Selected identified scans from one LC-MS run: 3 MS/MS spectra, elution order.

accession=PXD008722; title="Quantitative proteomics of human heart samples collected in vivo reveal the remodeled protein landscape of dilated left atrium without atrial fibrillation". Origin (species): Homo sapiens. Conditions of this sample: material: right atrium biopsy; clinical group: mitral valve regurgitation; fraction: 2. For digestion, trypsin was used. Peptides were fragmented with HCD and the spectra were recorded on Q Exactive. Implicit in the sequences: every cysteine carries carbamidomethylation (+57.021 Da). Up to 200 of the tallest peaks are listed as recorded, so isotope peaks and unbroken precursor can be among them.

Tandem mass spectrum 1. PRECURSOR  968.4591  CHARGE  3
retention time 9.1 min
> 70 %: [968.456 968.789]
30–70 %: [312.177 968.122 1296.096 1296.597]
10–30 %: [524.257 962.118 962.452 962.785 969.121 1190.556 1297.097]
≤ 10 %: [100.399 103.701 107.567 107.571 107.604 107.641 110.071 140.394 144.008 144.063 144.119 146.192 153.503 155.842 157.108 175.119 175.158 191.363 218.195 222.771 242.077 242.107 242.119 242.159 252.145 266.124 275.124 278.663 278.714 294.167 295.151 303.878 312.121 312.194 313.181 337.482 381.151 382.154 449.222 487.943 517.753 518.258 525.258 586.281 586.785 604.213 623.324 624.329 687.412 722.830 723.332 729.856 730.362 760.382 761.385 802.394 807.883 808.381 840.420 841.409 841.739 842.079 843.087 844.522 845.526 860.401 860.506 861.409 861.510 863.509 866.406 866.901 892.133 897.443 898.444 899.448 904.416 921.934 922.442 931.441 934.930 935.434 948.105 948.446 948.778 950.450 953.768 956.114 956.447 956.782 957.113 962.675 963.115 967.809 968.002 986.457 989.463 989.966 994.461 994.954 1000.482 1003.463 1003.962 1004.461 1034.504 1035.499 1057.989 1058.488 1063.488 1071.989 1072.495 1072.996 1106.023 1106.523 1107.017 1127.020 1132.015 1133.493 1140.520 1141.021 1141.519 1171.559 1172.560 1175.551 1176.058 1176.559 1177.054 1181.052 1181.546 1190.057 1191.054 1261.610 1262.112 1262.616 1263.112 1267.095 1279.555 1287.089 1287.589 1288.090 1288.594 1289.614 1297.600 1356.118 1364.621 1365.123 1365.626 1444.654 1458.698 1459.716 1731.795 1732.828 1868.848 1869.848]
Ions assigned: 175.119 y_1 +R | 312.177 y_2 +H | 524.257 y_4 +PD | 623.324 y_5 +V | 760.382 y_6 +H | 897.443 y_7 +H | 449.222 y_7^2+ | 1034.504 y_8 +H | 517.753 y_8^2+ | 1171.559 y_9 +H | 586.281 y_9^2+ | 1444.654 y_12 +SGE | 722.830 y_12^2+ | 807.883 y_14^2+ +AV | 921.934 y_16^2+ +VE | 986.457 y_17^2+ +E | 1261.610 y_21^2+ | 841.409 y_21^3+ | 922.442 y_23^3+ +QD | 266.124 b_2 +HQ | 381.151 b_3 +D | 931.441 b_7 | 1458.698 b_12 | 729.856 b_12^2+ | 1731.795 b_15 +SGE | 866.406 b_15^2+ | 1868.848 b_16 +H | 934.930 b_16^2+ | 1003.463 b_17^2+ +H | 1071.989 b_18^2+ +H | 1140.520 b_19^2+ +H | 1190.057 b_20^2+ +V | 1296.096 b_22^2+ +PD | 1364.621 b_23^2+ +H | 157.108 y_1-H2O | 294.167 y_2-H2O | 295.151 y_2-NH3 | 1106.023 y_19-H2O^2+ | 994.461 b_17-H2O^2+ | 1063.488 b_18-NH3^2+ | 1132.015 b_19-NH3^2+ | 1181.052 b_20-H2O^2+ | 1181.546 b_20-NH3^2+ | 1287.089 b_22-H2O^2+ | 1287.589 b_22-NH3^2+ | 1356.118 b_23-NH3^2+ | 962.118 prec-H2O^3+ | 968.122 prec^3+ | 275.124 int(HH) | 110.071 imm. H | 313.181 y_2 iso1 | 382.154 b_3 iso1 | 518.258 y_8^2+ iso1 | 525.258 y_4 iso1 | 586.785 y_9^2+ iso1 | 624.329 y_5 iso1 | 723.332 y_12^2+ iso1 | 730.362 b_12^2+ iso1 | 761.385 y_6 iso1 | 808.381 y_14^2+ iso1 | 841.739 y_21^3+ iso1 | 842.079 y_21^3+ iso2 | 866.901 b_15^2+ iso1 | 898.444 y_7 iso1 | 899.448 y_7 iso2 | 935.434 b_16^2+ iso1 | 962.452 prec-H2O^3+ iso1 | 962.785 prec-H2O^3+ iso2 | 963.115 prec-H2O^3+ iso3 | 968.456 prec^3+ iso1 | 968.789 prec^3+ iso2 | 969.121 prec^3+ iso3 | 1003.962 b_17^2+ iso1 | 1004.461 b_17^2+ iso2 | 1035.499 y_8 iso1 | 1072.495 b_18^2+ iso1 | 1072.996 b_18^2+ iso2 | 1106.523 y_19-H2O^2+ iso1 | 1107.017 y_19-H2O^2+ iso2 | 1141.021 b_19^2+ iso1 | 1141.519 b_19^2+ iso2 | 1172.560 y_9 iso1 | 1190.556 b_20^2+ iso1 | 1191.054 b_20^2+ iso2 | 1262.112 y_21^2+ iso1 | 1262.616 y_21^2+ iso2 | 1263.112 y_21^2+ iso3 | 1288.090 b_22-NH3^2+ iso1 | 1288.594 b_22-NH3^2+ iso2 | 1296.597 b_22^2+ iso1 | 1297.097 b_22^2+ iso2 | 1297.600 b_22^2+ iso3 | 1365.123 b_23^2+ iso1 | 1365.626 b_23^2+ iso2 | 1869.848 b_16 iso1
Assignment: HQDHRKEEVEAVSGEHHHHVPDHR with an M+1 precursor
Assignment confidence: 0.99
PTMs: none
Measured neutral mass: 2902.355 Da (M+1 peak)

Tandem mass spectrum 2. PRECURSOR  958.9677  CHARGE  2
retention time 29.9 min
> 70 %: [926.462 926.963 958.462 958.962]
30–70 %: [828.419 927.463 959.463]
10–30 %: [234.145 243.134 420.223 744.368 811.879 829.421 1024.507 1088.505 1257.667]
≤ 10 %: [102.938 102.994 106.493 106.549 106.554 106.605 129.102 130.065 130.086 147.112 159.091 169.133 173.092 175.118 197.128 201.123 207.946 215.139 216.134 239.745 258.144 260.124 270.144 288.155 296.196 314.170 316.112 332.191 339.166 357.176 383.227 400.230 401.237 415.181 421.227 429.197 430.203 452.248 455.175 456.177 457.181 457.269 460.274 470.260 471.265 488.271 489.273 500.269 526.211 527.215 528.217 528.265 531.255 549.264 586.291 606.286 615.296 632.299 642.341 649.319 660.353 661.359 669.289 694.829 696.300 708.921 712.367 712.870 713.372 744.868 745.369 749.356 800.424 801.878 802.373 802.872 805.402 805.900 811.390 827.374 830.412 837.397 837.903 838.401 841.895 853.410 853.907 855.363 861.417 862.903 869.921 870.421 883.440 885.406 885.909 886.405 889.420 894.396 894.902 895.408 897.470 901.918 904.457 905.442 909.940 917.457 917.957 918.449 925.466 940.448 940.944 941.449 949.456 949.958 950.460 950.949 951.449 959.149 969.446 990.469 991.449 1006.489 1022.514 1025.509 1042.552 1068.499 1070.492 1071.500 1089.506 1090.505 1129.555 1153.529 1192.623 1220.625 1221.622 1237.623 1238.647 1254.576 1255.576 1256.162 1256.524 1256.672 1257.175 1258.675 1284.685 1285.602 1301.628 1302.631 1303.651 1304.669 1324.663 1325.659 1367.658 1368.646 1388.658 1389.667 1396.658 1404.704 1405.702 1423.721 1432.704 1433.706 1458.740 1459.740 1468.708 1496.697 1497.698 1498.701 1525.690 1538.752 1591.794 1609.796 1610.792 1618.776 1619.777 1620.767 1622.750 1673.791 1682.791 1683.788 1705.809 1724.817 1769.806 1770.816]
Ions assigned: 147.112 y_1 +K | 234.145 y_2 +S | 420.223 y_3 +W | 549.264 y_4 +E | 696.300 y_5 +M(ox) | 894.396 y_7 +PT | 991.449 y_8 +P | 1088.505 y_9 +P | 1301.628 y_11 +GR | 1388.658 y_12 +S | 694.829 y_12^2+ | 744.368 y_13^2+ +V | 801.878 y_14^2+ +D | 1673.791 y_15 +A | 837.397 y_15^2+ | 901.918 y_16^2+ +E | 243.134 b_2 +LE | 314.170 b_3 +A | 429.197 b_4 +D | 528.265 b_5 +V | 615.296 b_6 +S | 828.419 b_8 +GR | 925.466 b_9 +P | 1022.514 b_10 +P | 1220.625 b_12 +PT | 1367.658 b_13 +M(ox) | 1496.697 b_14 +E | 1682.791 b_15 +W | 841.895 b_15^2+ | 1769.806 b_16 +S | 885.406 b_16^2+ | 129.102 y_1-H2O | 130.086 y_1-NH3 | 216.134 y_2-H2O | 531.255 y_4-H2O | 632.299 y_5-CH4SO | 1024.507 y_9-CH4SO | 1070.492 y_9-H2O | 1237.623 y_11-CH4SO | 1324.663 y_12-CH4SO | 1423.721 y_13-CH4SO | 712.367 y_13-CH4SO^2+ | 1538.752 y_14-CH4SO | 1609.796 y_15-CH4SO | 805.402 y_15-CH4SO^2+ | 869.921 y_16-CH4SO^2+ | 811.390 b_8-NH3 | 1303.651 b_13-CH4SO | 1432.704 b_14-CH4SO | 1618.776 b_15-CH4SO | 1705.809 b_16-CH4SO | 215.139 a_2 | 500.269 a_5 | 800.424 a_8 | 1192.623 a_12 | 1468.708 a_14 | 926.462 prec-CH4SO^2+ | 949.456 prec-H2O^2+ | 958.462 prec^2+ | 316.112 int(EAD) | 400.230 int(VSGR) | 415.181 int(EADV) | 669.289 int(PPPTM(ox)E) | 159.091 imm. W | 421.227 y_3 iso1 | 430.203 b_4 iso1 | 712.870 y_13-CH4SO^2+ iso1 | 713.372 y_13-CH4SO^2+ iso2 | 744.868 y_13^2+ iso1 | 745.369 y_13^2+ iso2 | 802.373 y_14^2+ iso1 | 805.900 y_15-CH4SO^2+ iso1 | 829.421 b_8 iso1 | 837.903 y_15^2+ iso1 | 838.401 y_15^2+ iso2 | 870.421 y_16-CH4SO^2+ iso1 | 885.909 b_16^2+ iso1 | 886.405 b_16^2+ iso2 | 926.963 prec-CH4SO^2+ iso1 | 927.463 prec-CH4SO^2+ iso2 | 949.958 prec-H2O^2+ iso1 | 950.460 prec-H2O^2+ iso2 | 958.962 prec^2+ iso1 | 959.463 prec^2+ iso2 | 1025.509 y_9-CH4SO iso1 | 1071.500 y_9-H2O iso1 | 1089.506 y_9 iso1 | 1090.505 y_9 iso2 | 1221.622 b_12 iso1 | 1302.631 y_11 iso1 | 1325.659 y_12-CH4SO iso1 | 1389.667 y_12 iso1 | 1433.706 b_14-CH4SO iso1 | 1497.698 b_14 iso1 | 1498.701 b_14 iso2 | 1610.792 y_15-CH4SO iso1 | 1619.777 b_15-CH4SO iso1 | 1620.767 b_15-CH4SO iso2 | 1683.788 b_15 iso1 | 1770.816 b_16 iso1
Assignment: LEADVSGRPPPTM(ox)EWSK with an M+1 precursor
Assignment confidence: 0.98
PTMs: oxidation on M13
Measured neutral mass: 1915.921 Da (M+1 peak)

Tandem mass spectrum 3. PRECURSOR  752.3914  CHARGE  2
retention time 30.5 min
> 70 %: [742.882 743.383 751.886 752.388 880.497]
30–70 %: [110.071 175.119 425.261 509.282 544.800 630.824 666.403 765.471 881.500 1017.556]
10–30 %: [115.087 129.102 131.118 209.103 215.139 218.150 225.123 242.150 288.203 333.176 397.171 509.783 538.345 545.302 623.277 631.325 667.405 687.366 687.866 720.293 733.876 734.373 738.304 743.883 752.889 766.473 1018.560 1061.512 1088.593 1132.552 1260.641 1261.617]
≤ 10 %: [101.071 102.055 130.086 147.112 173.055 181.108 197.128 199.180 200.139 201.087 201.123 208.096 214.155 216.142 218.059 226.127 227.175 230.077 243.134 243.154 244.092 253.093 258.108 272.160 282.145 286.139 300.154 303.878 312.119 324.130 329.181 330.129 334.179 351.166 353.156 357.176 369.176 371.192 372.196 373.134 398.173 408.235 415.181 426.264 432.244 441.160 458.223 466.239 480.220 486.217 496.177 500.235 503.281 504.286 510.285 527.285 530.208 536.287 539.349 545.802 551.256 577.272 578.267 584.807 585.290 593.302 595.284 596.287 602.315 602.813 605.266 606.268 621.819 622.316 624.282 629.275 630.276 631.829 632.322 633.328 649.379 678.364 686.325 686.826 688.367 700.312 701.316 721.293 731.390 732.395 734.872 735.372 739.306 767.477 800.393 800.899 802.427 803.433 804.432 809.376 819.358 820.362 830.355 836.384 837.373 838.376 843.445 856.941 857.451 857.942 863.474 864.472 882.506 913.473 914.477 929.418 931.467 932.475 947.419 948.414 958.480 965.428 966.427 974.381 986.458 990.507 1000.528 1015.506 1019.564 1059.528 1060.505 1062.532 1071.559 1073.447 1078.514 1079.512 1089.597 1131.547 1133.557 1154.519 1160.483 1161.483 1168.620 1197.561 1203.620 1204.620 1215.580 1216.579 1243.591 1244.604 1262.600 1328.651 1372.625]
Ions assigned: 175.119 y_1 +R | 288.203 y_2 +L | 425.261 y_3 +H | 538.345 y_4 +I | 666.403 y_5 +Q | 765.471 y_6 +V | 880.497 y_7 +D | 1017.556 y_8 +H | 509.282 y_8^2+ | 1088.593 y_9 +A | 544.800 y_9^2+ | 1203.620 y_10 +D | 602.315 y_10^2+ | 1260.641 y_11 +G | 630.824 y_11^2+ | 687.366 y_12^2+ +L | 243.134 b_2 +EL | 300.154 b_3 +G | 415.181 b_4 +D | 486.217 b_5 +A | 623.277 b_6 +H | 738.304 b_7 +D | 837.373 b_8 +V | 965.428 b_9 +Q | 1078.514 b_10 +I | 1215.580 b_11 +H | 1328.651 b_12 +L | 408.235 y_3-NH3 | 649.379 y_5-NH3 | 863.474 y_7-NH3 | 432.244 y_7-NH3^2+ | 1000.528 y_8-NH3 | 1071.559 y_9-NH3 | 536.287 y_9-NH3^2+ | 593.302 y_10-H2O^2+ | 621.819 y_11-H2O^2+ | 622.316 y_11-NH3^2+ | 678.364 y_12-H2O^2+ | 225.123 b_2-H2O | 282.145 b_3-H2O | 397.171 b_4-H2O | 605.266 b_6-H2O | 720.293 b_7-H2O | 819.358 b_8-H2O | 947.419 b_9-H2O | 1060.505 b_10-H2O | 1197.561 b_11-H2O | 102.055 a_1 | 215.139 a_2 | 272.160 a_3 | 458.223 a_5 | 595.284 a_6 | 809.376 a_8 | 742.882 prec-H2O^2+ | 751.886 prec^2+ | 173.055 int(GD) | 181.108 int(AH-CO) | 209.103 int(AH) | 214.155 int(QI-CO) | 242.150 int(QI) | 244.092 int(GDA) | 253.093 int(HD) | 286.139 int(LGD) | 324.130 int(DAH) | 357.176 int(LGDA) | 480.220 int(HDVQ) | 101.071 imm. Q | 110.071 imm. H | 216.142 a_2 iso1 | 226.127 b_2-H2O iso1 | 243.154 int(QI) iso1 | 398.173 b_4-H2O iso1 | 426.264 y_3 iso1 | 509.783 y_8^2+ iso1 | 510.285 y_8^2+ iso2 | 539.349 y_4 iso1 | 545.302 y_9^2+ iso1 | 545.802 y_9^2+ iso2 | 596.287 a_6 iso1 | 602.813 y_10^2+ iso1 | 606.268 b_6-H2O iso1 | 624.282 b_6 iso1 | 631.325 y_11^2+ iso1 | 631.829 y_11^2+ iso2 | 667.405 y_5 iso1 | 687.866 y_12^2+ iso1 | 688.367 y_12^2+ iso2 | 721.293 b_7-H2O iso1 | 739.306 b_7 iso1 | 743.383 prec-H2O^2+ iso1 | 743.883 prec-H2O^2+ iso2 | 752.388 prec^2+ iso1 | 752.889 prec^2+ iso2 | 766.473 y_6 iso1 | 767.477 y_6 iso2 | 820.362 b_8-H2O iso1 | 838.376 b_8 iso1 | 864.472 y_7-NH3 iso1 | 881.500 y_7 iso1 | 882.506 y_7 iso2 | 948.414 b_9-H2O iso1 | 966.427 b_9 iso1 | 1018.560 y_8 iso1 | 1019.564 y_8 iso2 | 1061.512 b_10-H2O iso1 | 1079.512 b_10 iso1 | 1089.597 y_9 iso1 | 1204.620 y_10 iso1 | 1216.579 b_11 iso1
Assignment: ELGDAHDVQIHLR with an M+1 precursor
Assignment confidence: 0.99
PTMs: none
Measured neutral mass: 1502.768 Da (M+1 peak)